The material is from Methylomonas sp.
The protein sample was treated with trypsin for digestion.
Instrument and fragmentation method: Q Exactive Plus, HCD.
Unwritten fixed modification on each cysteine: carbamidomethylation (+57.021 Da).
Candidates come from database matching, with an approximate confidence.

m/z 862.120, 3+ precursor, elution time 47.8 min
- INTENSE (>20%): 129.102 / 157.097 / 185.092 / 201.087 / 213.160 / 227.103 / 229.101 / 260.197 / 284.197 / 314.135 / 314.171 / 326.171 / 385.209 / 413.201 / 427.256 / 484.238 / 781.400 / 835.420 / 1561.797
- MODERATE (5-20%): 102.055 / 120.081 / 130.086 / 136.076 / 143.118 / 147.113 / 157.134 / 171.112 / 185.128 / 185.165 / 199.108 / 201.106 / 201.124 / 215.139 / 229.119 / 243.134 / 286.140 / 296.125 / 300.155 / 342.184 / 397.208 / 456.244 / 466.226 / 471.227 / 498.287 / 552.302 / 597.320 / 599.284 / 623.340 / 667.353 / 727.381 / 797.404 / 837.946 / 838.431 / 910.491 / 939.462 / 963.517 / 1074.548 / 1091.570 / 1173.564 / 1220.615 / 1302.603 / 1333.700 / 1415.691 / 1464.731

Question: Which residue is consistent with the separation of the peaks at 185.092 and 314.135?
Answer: The gap comes to 129.043. The residue that fits is glutamate (E), residue mass 129.043.

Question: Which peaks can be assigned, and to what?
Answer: y_1+ +K at 147.113; y_2+ +L at 260.197; y_4+ +YE at 552.302; y_5+ +A at 623.340; y_7+ +PD at 835.420; y_8+ +K at 963.517; y_9+ +Q at 1091.570; y_10+ +E at 1220.615; y_11+ +I at 1333.700; y_11++ at 667.353; y_12+ +M at 1464.731; y_13+ +P at 1561.797; y_13++ at 781.400; y_14++ +L at 837.946; b_2+ +SP at 185.092; b_3+ +E at 314.135; b_4+ +V at 413.201; b_5+ +A at 484.238; b_6+ +I at 597.320; b_8+ +AE at 797.404; b_9+ +L at 910.491; y_1-H2O+ at 129.102; y_1-NH3+ at 130.086; y_9-NH3+ at 1074.548; b_3-H2O+ at 296.125; b_5-H2O+ at 466.226; a_2+ at 157.097; a_3+ at 286.140; a_4+ at 385.209; a_5+ at 456.244; int. VA-CO at 143.118; int. AI-CO at 157.134; int. VA at 171.112; int. AI at 185.128; int. PE-CO at 199.108; int. AE at 201.087; int. PM-CO at 201.106; int. EV-CO at 201.124; int. EL-CO at 215.139; int. PE at 227.103; int. PM at 229.101; int. EV at 229.119; int. EL at 243.134; int. VAI at 284.197; int. EVA at 300.155; int. IAE at 314.171; int. PEV at 326.171; int. LPM at 342.184; int. PEVA at 397.208; int. IAEL at 427.256; int. PMIE at 471.227; int. PMIEQ at 599.284; int. PMIEQK at 727.381; E immonium at 102.055; Y immonium at 136.076

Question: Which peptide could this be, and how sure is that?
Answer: SPEVAIAELLPMIEQKPDAYELK - high, 99%

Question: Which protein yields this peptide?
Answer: Uncharacterized protein (A1356_13645, A0A291IJE5, Methylomonas koyamae), residues 282 to 304; it is shared, with other genes numbering 1.